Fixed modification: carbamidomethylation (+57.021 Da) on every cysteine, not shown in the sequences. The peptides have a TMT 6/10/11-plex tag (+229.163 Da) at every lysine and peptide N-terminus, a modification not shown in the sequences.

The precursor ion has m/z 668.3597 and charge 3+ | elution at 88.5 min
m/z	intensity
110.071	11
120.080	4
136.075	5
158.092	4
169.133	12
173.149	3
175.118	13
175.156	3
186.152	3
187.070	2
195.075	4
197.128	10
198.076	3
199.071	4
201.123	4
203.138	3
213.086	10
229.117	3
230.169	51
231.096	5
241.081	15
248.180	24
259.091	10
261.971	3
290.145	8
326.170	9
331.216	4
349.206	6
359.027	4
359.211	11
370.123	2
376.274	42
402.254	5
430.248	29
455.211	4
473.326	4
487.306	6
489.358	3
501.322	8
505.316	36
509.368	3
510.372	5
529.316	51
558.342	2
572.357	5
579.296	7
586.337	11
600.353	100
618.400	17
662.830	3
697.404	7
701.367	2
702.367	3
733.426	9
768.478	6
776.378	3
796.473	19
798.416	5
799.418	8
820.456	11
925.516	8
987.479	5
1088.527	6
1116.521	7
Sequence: EAVAPVQ(+0.98)EESDLEK (prob. 98%)
PTMs: deamidation on Q7 | Molecular formula: C81[13C]8H145N17[15N]2O32 | Calculated mass: 2002.0512 Da | Share of listed intensity explained: 72% | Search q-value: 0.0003 | Observed mass: 2002.057 Da | Order not fixed by the main ion series: none
What each peak is:
m/z 376.274: y1
m/z 505.316: y2
m/z 618.400: y3
m/z 733.426: y4
m/z 820.456: y5
m/z 359.211: b1
m/z 430.248: b2
m/z 529.316: b3
m/z 600.353: b4
m/z 697.404: b5
m/z 796.473: b6
m/z 925.516: b7
m/z 487.306: y2-H2O
m/z 331.216: a1
m/z 402.254: a2
m/z 501.322: a3
m/z 572.357: a4
m/z 768.478: a6
m/z 169.133: PV-CO internal
m/z 197.128: PV internal
m/z 201.123: VQ(+0.98)-CO internal
m/z 229.117: VQ(+0.98) internal
m/z 231.096: Q(+0.98)E-CO internal
m/z 241.081: Q(+0.98)E-H2O internal
m/z 259.091: Q(+0.98)E internal
m/z 326.170: PVQ(+0.98) internal
m/z 455.211: PVQ(+0.98)E internal
m/z 230.169: tag ion

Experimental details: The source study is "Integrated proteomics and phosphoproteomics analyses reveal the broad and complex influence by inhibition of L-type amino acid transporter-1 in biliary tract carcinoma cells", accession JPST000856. Sample: Homo sapiens. Proteins were subjected to digestion with trypsin. MS used: Q Exactive.